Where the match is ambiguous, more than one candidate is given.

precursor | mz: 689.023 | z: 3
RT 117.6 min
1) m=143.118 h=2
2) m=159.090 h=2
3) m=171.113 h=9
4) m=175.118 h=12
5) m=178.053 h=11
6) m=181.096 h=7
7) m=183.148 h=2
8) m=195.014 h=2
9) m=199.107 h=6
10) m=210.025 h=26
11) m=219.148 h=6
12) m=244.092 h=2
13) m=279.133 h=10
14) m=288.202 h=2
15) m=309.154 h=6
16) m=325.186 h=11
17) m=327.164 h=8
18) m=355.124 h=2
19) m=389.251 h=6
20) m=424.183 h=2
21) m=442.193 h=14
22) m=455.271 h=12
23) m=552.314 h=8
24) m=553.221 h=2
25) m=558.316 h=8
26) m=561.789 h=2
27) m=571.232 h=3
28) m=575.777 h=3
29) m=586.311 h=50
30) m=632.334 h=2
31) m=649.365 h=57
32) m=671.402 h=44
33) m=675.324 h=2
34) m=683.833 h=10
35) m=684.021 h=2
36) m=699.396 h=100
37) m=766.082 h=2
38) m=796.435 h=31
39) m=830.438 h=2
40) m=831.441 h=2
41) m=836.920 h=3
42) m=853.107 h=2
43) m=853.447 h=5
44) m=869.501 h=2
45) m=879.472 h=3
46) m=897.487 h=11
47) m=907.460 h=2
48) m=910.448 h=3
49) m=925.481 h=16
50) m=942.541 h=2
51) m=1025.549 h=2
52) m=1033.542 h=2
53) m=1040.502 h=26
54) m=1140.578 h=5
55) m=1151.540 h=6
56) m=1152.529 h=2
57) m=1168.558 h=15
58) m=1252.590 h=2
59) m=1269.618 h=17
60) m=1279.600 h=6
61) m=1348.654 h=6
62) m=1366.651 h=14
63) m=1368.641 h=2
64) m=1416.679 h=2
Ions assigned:
- 175.118: y1
- 288.202: y2
- 389.251: y3
- 552.314: y4
- 649.365: y5
- 325.186: y5++
- 925.481: y7
- 1040.502: y8
- 1168.558: y9
- 1366.651: y11
- 683.833: y11++
- 455.271: b5
- 586.311: b6
- 699.396: b7
- 897.487: b9
- 1025.549: b10
- 1140.578: b11
- 1269.618: b12
- 1416.679: b13
- 632.334: y5-NH3
- 907.460: y7-H2O
- 1151.540: y9-NH3
- 575.777: y9-H2O++
- 1348.654: y11-H2O
- 675.324: y11-NH3++
- 561.789: b11-H2O++
- 1252.590: b12-NH3
- 558.316: a6
- 671.402: a7
- 869.501: a9
- 143.118: int VA-CO
- 171.113: int VA
- 181.096: int PT-H2O
- 199.107: int PT
- 244.092: int QD
- 309.154: int PTQ-H2O
- 327.164: int PTQ
- 442.193: int PTQD
- 571.232: int PTQDE
Rank 1: RGVAAMLPTQDEFPYTIR (prob. 99%)
Explained intensity: 79% | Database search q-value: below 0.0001 | Observed mass: 2064.047 Da

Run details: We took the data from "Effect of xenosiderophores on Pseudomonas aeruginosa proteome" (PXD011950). The sample was sourced from Pseudomonas aeruginosa PAO1. Experimental condition: strain: PAO1; material: cell lysate; medium: iron-starvation medium. Digestion protease: trypsin. Run on Q Exactive.